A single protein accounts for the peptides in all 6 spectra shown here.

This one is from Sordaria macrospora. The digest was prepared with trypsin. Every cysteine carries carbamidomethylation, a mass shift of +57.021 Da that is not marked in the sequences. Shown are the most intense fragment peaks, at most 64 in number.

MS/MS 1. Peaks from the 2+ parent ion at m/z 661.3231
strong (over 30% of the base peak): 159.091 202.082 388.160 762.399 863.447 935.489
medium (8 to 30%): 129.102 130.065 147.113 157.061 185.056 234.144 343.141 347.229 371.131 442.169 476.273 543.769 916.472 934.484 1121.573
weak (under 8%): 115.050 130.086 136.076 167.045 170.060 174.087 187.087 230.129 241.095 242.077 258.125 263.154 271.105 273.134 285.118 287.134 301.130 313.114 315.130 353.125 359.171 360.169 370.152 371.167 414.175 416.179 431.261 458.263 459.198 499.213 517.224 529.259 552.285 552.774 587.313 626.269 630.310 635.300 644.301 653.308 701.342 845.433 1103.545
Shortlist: {"SNWATTGQELSK": "99%"}
Labelled peaks: y(1)+ +K 147.113, y(2)+ +S 234.144, y(3)+ +L 347.229, y(4)+ +E 476.273, y(7)+ +TGQ 762.399, y(8)+ +T 863.447, y(9)+ +A 934.484, b(2)+ +SN 202.082, b(3)+ +W 388.160, b(4)+ +A 459.198, y(1)-H2O+ 129.102, y(1)-NH3+ 130.086, y(4)-H2O+ 458.263, y(8)-H2O+ 845.433, y(9)-H2O+ 916.472, y(10)-NH3+ 1103.545, b(2)-NH3+ 185.056, b(3)-H2O+ 370.152, b(3)-NH3+ 371.131, b(4)-NH3+ 442.169, a(2)+ 174.087, a(3)+ 360.169, int(WA-CO) 230.129, int(WA) 258.125, int(NW-CO) 273.134, int(TGQ) 287.134, int(NW) 301.130, int(GQE) 315.130, int(WAT) 359.171, int(TGQE) 416.179, W immonium 159.091

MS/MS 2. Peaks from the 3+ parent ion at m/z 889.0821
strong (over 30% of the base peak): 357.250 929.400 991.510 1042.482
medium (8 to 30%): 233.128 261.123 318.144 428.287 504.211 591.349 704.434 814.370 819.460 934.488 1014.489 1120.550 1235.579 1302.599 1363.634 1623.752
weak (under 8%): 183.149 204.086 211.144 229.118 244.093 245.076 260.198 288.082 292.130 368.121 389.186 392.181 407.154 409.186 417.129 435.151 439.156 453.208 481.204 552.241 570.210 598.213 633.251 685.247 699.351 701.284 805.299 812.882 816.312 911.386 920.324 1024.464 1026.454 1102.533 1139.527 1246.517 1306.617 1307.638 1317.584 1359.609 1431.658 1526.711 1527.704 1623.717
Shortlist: {"IDYVAHDDIPYGADEGDDIYAPIK": "99%"}
Labelled peaks: y(2)+ +IK 260.198, y(3)+ +P 357.250, y(4)+ +A 428.287, y(5)+ +Y 591.349, y(6)+ +I 704.434, y(7)+ +D 819.460, y(8)+ +D 934.488, y(9)+ +G 991.510, y(10)+ +E 1120.550, y(11)+ +D 1235.579, y(12)+ +A 1306.617, y(13)+ +G 1363.634, y(14)+ +Y 1526.711, y(15)+ +P 1623.752, b(2)+ +ID 229.118, b(3)+ +Y 392.181, b(6)+ +VAH 699.351, b(7)+ +D 814.370, b(8)+ +D 929.400, b(9)+ +I 1042.482, b(10)+ +P 1139.527, b(11)+ +Y 1302.599, b(12)+ +G 1359.609, y(10)-H2O+ 1102.533, b(8)-H2O+ 911.386, b(9)-H2O+ 1024.464, a(9)+ 1014.489, int(IP-CO) 183.149, int(IP) 211.144, int(PY-CO) 233.128, int(GAD) 244.093, int(DE) 245.076, int(PY) 261.123, int(GDD) 288.082, int(YGA) 292.130, int(PYG) 318.144, int(HDD) 368.121, int(YGAD) 407.154, int(AHDD) 439.156, int(HDDI) 481.204, int(PYGAD) 504.211, int(PYGADE) 633.251, y(14)+ 13C 1527.704

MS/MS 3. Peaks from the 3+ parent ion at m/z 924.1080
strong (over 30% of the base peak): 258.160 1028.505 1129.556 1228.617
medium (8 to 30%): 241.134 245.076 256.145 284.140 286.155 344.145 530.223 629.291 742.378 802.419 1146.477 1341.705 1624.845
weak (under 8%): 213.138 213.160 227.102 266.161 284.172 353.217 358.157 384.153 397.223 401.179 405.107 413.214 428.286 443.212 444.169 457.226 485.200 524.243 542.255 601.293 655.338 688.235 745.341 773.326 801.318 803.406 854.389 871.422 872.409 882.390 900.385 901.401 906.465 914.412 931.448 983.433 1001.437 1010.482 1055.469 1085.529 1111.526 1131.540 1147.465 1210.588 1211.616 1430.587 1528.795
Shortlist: {"WVDEVIEDCPWIVTPEFLEEHK": "99%"}
Labelled peaks: y(2)+ +HK 284.172, y(3)+ +E 413.214, y(4)+ +E 542.255, y(5)+ +L 655.338, y(6)+ +F 802.419, y(7)+ +E 931.448, y(8)+ +P 1028.505, y(9)+ +T 1129.556, y(10)+ +V 1228.617, y(11)+ +I 1341.705, y(13)+ +PW 1624.845, b(2)+ +WV 286.155, b(3)+ +D 401.179, b(4)+ +E 530.223, b(5)+ +V 629.291, b(6)+ +I 742.378, b(7)+ +E 871.422, b(9)+ +DC 1146.477, y(2)-H2O+ 266.161, y(4)-H2O+ 524.243, y(7)-NH3+ 914.412, y(7)-H2O++ 457.226, y(8)-H2O+ 1010.482, y(9)-H2O+ 1111.526, a(2)+ 258.160, a(5)+ 601.293, int(VI) 213.160, int(PE) 227.102, int(DE) 245.076, int(PW-CO) 256.145, int(PW) 284.140, int(VDE) 344.145, int(PWI) 397.223, int(EDC) 405.107, int(VDEV) 443.212, int(CPW) 444.169, int(PEFLEE) 745.341

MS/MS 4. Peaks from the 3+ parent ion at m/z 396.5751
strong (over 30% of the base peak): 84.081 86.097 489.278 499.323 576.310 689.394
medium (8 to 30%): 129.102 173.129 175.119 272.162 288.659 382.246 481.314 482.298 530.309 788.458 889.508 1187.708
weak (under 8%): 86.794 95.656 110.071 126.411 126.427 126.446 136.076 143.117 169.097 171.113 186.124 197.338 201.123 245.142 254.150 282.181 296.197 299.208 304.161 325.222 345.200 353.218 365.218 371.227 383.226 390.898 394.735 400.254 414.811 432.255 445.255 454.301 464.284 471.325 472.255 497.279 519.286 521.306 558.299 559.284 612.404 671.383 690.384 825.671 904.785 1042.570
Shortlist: {"KGLTVLSGKER": "99%"}
Labelled peaks: y(1)+ +R 175.119, y(2)+ +E 304.161, y(3)+ +K 432.255, y(4)+ +G 489.278, y(4)++ 245.142, y(5)+ +S 576.310, y(5)++ 288.659, y(6)+ +L 689.394, y(6)++ 345.200, y(7)+ +V 788.458, y(7)++ 394.735, y(8)+ +T 889.508, y(8)++ 445.255, y(10)++ +GL 530.309, b(2)+ +KG 186.124, b(3)+ +L 299.208, b(4)+ +T 400.254, b(5)+ +V 499.323, b(6)+ +L 612.404, y(4)-NH3+ 472.255, y(5)-H2O+ 558.299, y(5)-NH3+ 559.284, y(6)-H2O+ 671.383, y(10)-H2O++ 521.306, b(2)-NH3+ 169.097, b(3)-NH3+ 282.181, b(4)-H2O+ 382.246, b(4)-NH3+ 383.226, b(5)-H2O+ 481.314, b(5)-NH3+ 482.298, a(5)+ 471.325, precursor-NH3+++ 390.898, precursor+ 1187.708, int(GL-CO) 143.117, int(GL) 171.113, int(TV-CO) 173.129, int(TV) 201.123, int(GLT-H2O) 254.150, int(GLT) 272.162, int(GLTV) 371.227, K-NH3 immonium 84.081, L/I immonium 86.097

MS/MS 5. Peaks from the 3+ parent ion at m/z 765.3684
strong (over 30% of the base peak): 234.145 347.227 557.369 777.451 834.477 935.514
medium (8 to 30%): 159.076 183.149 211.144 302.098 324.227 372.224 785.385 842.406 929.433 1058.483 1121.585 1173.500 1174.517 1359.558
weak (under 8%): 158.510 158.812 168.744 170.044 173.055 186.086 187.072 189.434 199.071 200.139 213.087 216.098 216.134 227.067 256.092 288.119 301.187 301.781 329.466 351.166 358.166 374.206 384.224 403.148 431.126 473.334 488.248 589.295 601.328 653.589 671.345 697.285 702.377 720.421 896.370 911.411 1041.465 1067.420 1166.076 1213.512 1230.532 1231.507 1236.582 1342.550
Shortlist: {"KATAGQNNGSEDGETGGYPIISK": "99%"}
Labelled peaks: y(2)+ +SK 234.145, y(3)+ +I 347.227, y(5)+ +PI 557.369, y(6)+ +Y 720.421, y(7)+ +G 777.451, y(8)+ +G 834.477, y(9)+ +T 935.514, y(11)+ +GE 1121.585, b(2)+ +KA 200.139, b(3)+ +T 301.187, b(4)+ +A 372.224, b(7)+ +GQN 671.345, b(8)+ +N 785.385, b(9)+ +G 842.406, b(10)+ +S 929.433, b(11)+ +E 1058.483, b(12)+ +D 1173.500, b(13)+ +G 1230.532, b(14)+ +E 1359.558, y(2)-H2O+ 216.134, b(11)-NH3+ 1041.465, b(13)-NH3+ 1213.512, b(14)-NH3+ 1342.550, int(TG) 159.076, int(DG) 173.055, int(PI-CO) 183.149, int(GQ) 186.086, int(GE) 187.072, int(PI) 211.144, int(TGG) 216.098, int(GET) 288.119, int(EDG) 302.098, int(PII) 324.227, int(YPI) 374.206, int(DGET) 403.148

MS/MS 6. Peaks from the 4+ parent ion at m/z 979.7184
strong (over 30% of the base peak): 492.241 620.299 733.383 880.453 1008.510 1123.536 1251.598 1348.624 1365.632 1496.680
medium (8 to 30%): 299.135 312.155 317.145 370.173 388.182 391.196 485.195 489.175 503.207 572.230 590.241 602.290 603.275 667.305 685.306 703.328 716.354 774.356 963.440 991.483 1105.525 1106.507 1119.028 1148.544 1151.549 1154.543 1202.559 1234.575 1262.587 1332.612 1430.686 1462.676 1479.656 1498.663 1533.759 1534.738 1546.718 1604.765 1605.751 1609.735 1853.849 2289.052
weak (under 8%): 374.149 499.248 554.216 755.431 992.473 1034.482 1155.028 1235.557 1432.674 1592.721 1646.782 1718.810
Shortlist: {"SSAAADSIANSNINTAHLDPVDAAIMNQDQFIQTESR": "99%"}
Labelled peaks: y(3)+ +ESR 391.196, y(4)+ +T 492.241, y(5)+ +Q 620.299, y(6)+ +I 733.383, y(7)+ +F 880.453, y(8)+ +Q 1008.510, y(9)+ +D 1123.536, y(10)+ +Q 1251.598, y(11)+ +N 1365.632, y(12)+ +M 1496.680, b(4)+ 317.145, b(5)+ +A 388.182, b(6)+ +D 503.207, b(7)+ +S 590.241, b(8)+ +I 703.328, b(9)+ +A 774.356, b(13)+ 1202.559, b(19)+ 1853.849, y(5)-H2O+ 602.290, y(5)-NH3+ 603.275, y(6)-NH3+ 716.354, y(8)-NH3+ 991.483, y(9)-H2O+ 1105.525, y(9)-NH3+ 1106.507, y(10)-NH3+ 1234.575, y(11)-NH3+ 1348.624, y(12)-NH3+ 1479.656, y(13)-NH3+ 1592.721, y(26)-NH3++ 1462.676, b(4)-H2O+ 299.135, b(5)-H2O+ 370.173, b(6)-H2O+ 485.195, b(7)-H2O+ 572.230, b(8)-H2O+ 685.306, b(24)-H2O+ 2289.052, int(DPV) 312.155, int(MNQ) 374.149, int(MNQD) 489.175

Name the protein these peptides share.
choline-phosphate cytidylyltransferase (SMACR_06307, A0A8S8ZWH1).

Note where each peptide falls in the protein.
SSAAADSIANSNINTAHLDPVDAAIMNQDQFIQTESR (19-55), KATAGQNNGSEDGETGGYPIISK (138-160), KGLTVLSGKER (234-244), WVDEVIEDCPWIVTPEFLEEHK (253-274), IDYVAHDDIPYGADEGDDIYAPIK (275-298), SNWATTGQELSK (367-378).

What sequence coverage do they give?
Of 527 residues, they cover 129 (24%).